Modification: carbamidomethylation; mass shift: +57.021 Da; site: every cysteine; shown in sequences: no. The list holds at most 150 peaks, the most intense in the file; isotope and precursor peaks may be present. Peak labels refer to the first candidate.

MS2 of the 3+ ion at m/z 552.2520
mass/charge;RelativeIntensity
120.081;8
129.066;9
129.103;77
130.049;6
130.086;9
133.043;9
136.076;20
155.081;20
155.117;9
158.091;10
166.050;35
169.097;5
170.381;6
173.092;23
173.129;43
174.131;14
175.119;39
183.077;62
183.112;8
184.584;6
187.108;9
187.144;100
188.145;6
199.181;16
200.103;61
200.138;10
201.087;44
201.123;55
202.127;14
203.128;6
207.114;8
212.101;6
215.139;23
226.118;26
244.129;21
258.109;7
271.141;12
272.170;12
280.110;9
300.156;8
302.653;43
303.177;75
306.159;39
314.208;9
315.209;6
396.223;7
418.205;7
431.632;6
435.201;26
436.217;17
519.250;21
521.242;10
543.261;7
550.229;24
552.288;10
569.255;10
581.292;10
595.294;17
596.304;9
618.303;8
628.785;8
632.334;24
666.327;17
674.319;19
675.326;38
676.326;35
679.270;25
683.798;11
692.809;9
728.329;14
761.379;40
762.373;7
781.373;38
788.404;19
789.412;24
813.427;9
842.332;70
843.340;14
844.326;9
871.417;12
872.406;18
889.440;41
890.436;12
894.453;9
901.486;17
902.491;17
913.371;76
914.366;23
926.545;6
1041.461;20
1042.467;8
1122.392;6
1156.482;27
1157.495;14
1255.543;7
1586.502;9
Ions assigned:
| m/z | ion |
|---|---|
| 136.08 | Y immonium |
| 158.09 | y1-NH3 |
| 175.12 | y1 |
| 183.08 | b2-NH3 |
| 200.10 | b2 |
| 271.14 | b3 |
| 300.16 | AEV internal |
| 306.16 | y2 |
| 435.20 | y3 |
| 521.24 | y8++ |
| 550.23 | y4 |
| 679.27 | y5 |
| 683.80 | y11-H2O++ |
| 692.81 | y11++ |
| 728.33 | y12++ |
| 842.33 | y6 |
| 843.34 | y6 M+1 |
| 913.37 | y7 |
| 914.37 | y7 M+1 |
| 1041.46 | y8 |
| 1042.47 | y8 M+1 |
| 1156.48 | y9 |
| 1157.50 | y9 M+1 |
| 1255.54 | y10 |
Call: AQAEVDKAYEDEMR [99%]
Mods: none
Calculated monoisotopic mass: 1653.7305 Da
Mass error: +2.2 ppm
Share of listed intensity explained: 32%
Species: Echinococcus multilocularis
Order taken from the database: A1-Q2

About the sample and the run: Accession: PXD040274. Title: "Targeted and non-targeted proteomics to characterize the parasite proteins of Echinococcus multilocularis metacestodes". Sample species: Echinococcus multilocularis. Experimental condition: material: metacestode vesicle tissue; method: nanoLC C18, Q Exactive, data-dependent label-free. The sample was digested using trypsin. The technique used to fragment the peptides was HCD.